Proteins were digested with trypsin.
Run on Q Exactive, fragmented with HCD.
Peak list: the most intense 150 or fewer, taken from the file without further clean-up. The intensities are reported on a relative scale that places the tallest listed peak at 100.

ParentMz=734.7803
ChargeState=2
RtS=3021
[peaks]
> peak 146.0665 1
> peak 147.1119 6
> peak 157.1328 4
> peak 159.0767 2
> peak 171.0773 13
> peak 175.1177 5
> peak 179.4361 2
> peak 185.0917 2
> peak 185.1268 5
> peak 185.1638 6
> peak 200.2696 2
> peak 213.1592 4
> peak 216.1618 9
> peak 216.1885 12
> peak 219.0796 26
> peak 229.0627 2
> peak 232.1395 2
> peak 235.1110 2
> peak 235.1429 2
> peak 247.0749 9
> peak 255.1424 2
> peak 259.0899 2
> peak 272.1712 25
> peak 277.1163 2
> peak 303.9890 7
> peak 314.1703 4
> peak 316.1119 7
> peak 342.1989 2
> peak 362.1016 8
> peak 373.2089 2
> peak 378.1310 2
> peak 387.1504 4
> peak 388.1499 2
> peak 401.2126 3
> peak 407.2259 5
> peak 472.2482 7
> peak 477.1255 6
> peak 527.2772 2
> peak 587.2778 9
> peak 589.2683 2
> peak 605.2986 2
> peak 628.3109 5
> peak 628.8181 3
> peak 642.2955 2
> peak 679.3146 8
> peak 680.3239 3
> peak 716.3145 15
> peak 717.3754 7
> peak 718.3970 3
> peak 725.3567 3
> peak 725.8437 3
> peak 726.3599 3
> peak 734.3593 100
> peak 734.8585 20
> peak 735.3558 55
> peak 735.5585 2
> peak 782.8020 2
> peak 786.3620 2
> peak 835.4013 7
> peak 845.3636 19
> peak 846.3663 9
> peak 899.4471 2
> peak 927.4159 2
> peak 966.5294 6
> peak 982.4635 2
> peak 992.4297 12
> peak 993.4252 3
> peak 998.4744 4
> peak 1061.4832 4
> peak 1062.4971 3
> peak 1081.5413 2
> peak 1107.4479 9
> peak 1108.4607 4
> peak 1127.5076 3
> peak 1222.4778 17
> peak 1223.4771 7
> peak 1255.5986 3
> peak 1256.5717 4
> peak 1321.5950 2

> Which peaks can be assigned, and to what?
175.12 = y1 | 272.17 = y2 | 401.21 = y3 | 472.25 = y4 | 587.28 = y5 | 716.31 = y6 | 845.36 = y7 | 992.43 = y8 | 1107.45 = y9 | 1222.48 = y10 | 247.07 = b2 | 362.10 = b3 | 477.13 = b4 | 255.14 = y2-NH3 | 229.06 = b2-H2O | 219.08 = a2 | 259.09 = int. EE | 277.12 = int. FE | 316.11 = int. EDA | 378.13 = int. DDF | 846.37 = y7 iso1 | 993.43 = y8 iso1 | 1108.46 = y9 iso1 | 1223.48 = y10 iso1

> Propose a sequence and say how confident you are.
DMDDFEEDAEPR, probability 0.99

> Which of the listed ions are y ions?
y1, y2, y3, y4, y5, y6, y7, y8, y9 and y10.

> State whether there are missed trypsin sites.
Zero.

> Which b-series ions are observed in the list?
b2, b3 and b4.